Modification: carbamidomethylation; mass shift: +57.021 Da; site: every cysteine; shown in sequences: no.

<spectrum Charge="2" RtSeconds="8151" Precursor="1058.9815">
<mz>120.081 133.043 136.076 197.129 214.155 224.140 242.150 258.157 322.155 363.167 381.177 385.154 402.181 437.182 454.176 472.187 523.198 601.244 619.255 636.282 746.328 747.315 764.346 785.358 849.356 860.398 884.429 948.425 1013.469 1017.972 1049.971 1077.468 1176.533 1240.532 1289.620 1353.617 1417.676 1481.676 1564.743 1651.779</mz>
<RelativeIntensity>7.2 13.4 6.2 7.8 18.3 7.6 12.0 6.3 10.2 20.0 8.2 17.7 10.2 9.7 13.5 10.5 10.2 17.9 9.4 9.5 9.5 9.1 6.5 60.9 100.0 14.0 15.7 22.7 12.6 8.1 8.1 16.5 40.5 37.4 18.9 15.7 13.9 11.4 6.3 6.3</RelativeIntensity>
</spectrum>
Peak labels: y6 at 849.36, y6-CH4SO at 785.36, y9-CH4SO at 1176.53, y9 at 1240.53, y7 at 948.43, int(SFQ) at 363.17, y10-CH4SO at 1289.62, a2 at 214.16, b3-NH3 at 385.15, y8 at 1077.47, y7-CH4SO at 884.43, y10 at 1353.62, b7-NH3 at 860.40, y11-CH4SO at 1417.68, C(cam) immonium at 133.04, y8-CH4SO at 1013.47, b2 at 242.15, y11 at 1481.68, b4-NH3 at 472.19, int(CSFQ) at 523.20, b3 at 402.18, y2 at 322.16, y3 at 437.18, b5 at 636.28, b6-H2O at 746.33, b5-NH3 at 619.26, b6-NH3 at 747.32, precursor-H2O 2+ at 1049.97, int(VP) at 197.13, b2-H2O at 224.14, F immonium at 120.08, b6 at 764.35, y13-CH4SO at 1651.78, y12-CH4SO at 1564.74, y2-CH4SO at 258.16, Y immonium at 136.08
Candidates:
1. QLCSFQIYEVPWEDRM[+15.9949] - 0.99
Mods: oxidation on M16
Elemental formula: C94H137N23O29S2
Mass error: +4.3 ppm
Protein match: Cystatin-SA (CST2, P09228)
Residues: 116-131
Organism: Homo sapiens
Residues the ladder does not order: Q1-L2, S4-F5, P11-E13, R15-M16

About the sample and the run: The origin of the sample is Homo sapiens. Sample details: material: stimulated saliva; extract: LysC and trypsin digest; method: nano-LC C18 reversed phase, Q Exactive HF, top12 DDA HCD. Fragmentation type: HCD.